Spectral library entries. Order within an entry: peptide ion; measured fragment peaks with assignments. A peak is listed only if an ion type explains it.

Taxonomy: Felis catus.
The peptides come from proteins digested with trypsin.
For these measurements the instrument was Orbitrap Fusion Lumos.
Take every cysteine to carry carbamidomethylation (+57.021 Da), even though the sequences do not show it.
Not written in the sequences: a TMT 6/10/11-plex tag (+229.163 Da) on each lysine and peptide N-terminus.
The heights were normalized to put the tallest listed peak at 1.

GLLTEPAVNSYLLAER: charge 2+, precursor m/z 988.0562
(136.075 0.151) "imm Y"; (175.119 0.271) "y1"; (230.170 0.440) "tag ion"; (287.191 0.304) "b1"; (372.280 0.292) "a2"
(400.275 0.431) "b2"; (485.366 0.171) "a3"; (513.360 0.452) "b3"; (614.407 0.336) "b4"; (715.454 0.109) "a5"
(743.451 0.706) "b5"; (911.537 0.170) "b7"; (1010.610 0.114) "b8"; (1232.661 1.000) "y11"; (1361.704 0.146) "y12"
(1462.744 0.290) "y13"; (1575.827 0.274) "y14"
Conf.: confident

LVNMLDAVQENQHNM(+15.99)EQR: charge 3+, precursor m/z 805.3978
(110.071 0.517) "imm H"; (175.119 0.283) "y1"; (230.170 1.000) "tag ion"; (303.178 0.227) "y2"; (343.254 0.265) "b1"
(442.323 0.229) "b2"; (556.366 0.683) "b3"; (629.301 0.273) "y5-CH4SO"; (687.406 0.844) "b4"; (766.357 0.234) "y6-CH4SO"
(915.517 0.857) "b6"; (986.553 0.881) "b7"; (1008.463 0.226) "y8-CH4SO"; (1085.621 0.259) "b8"; (1137.501 0.208) "y9-CH4SO"
Conf.: confident

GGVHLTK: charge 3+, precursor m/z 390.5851
(110.071 1.000) "imm H"; (230.170 0.501) "tag ion"; (251.150 0.030) "HL internal"; (287.192 0.069) "b1"; (290.674 0.144) "b4++"
(316.219 0.046) "a2"; (344.213 0.343) "b2"; (376.276 0.346) "y1"; (415.287 0.719) "a3"; (443.282 0.960) "b3"
(459.313 0.033) "y2-H2O"; (477.323 0.628) "y2"; (552.345 0.108) "a4"; (572.398 0.073) "y3-H2O"; (580.340 0.151) "b4"
(590.407 0.286) "y3"
Conf.: confident

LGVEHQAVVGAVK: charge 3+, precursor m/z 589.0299
(101.071 0.074) "imm Q"; (110.071 0.215) "imm H"; (230.170 0.267) "tag ion"; (266.124 0.054) "HQ internal"; (299.171 0.047) "QAV internal"
(343.254 0.043) "b1"; (376.276 0.233) "y1"; (383.226 0.337) "b5++"; (400.275 0.057) "b2"; (438.252 0.043) "b6-H2O++"
(447.256 1.000) "b6++"; (473.768 0.050) "b7-H2O++"; (474.263 0.049) "b7-NH3++"; (475.344 0.128) "y2"; (482.774 0.733) "b7++"
(499.345 0.109) "b3"; (532.309 0.113) "b8++"; (546.383 0.086) "y3"; (600.392 0.071) "a4"; (603.403 0.468) "y4"
(628.386 0.534) "b4"; (702.471 0.481) "y5"; (737.453 0.074) "a5"; (765.445 0.262) "b5"; (801.540 0.166) "y6"
(872.576 0.160) "y7"
Conf.: confident